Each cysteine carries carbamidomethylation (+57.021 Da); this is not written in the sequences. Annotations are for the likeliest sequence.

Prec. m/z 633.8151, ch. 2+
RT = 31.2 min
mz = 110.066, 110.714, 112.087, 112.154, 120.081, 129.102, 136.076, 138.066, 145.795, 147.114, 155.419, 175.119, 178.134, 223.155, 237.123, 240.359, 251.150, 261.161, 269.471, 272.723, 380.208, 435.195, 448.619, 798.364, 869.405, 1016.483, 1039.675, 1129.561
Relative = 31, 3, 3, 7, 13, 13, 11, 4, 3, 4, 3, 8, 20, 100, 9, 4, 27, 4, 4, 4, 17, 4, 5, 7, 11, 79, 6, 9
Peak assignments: 112.087 imm. R-NH3, 120.081 imm. F, 136.076 imm. Y, 175.119 y1, 223.155 a2, 251.150 b2, 261.161 internal IF, 380.208 b3-H2O, 435.195 y4-NH3, 798.364 y8, 869.405 y9, 1016.483 y10, 1129.561 y11
Likeliest peptide: HIFASTGTYGGR (prob. 90%)
Modifications: none; Molecular formula: C56H83N17O17; Intensity explained: 71%; Source protein: Zn-dependent protease (TPE_1903, S5ZP27); Order taken from the database: S5-G11

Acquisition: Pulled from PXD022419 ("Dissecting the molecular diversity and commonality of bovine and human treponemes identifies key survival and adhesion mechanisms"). Sample conditions: organism: Treponema pedis; material: cell pellet. Protease: trypsin. The spectra were recorded on Q Exactive.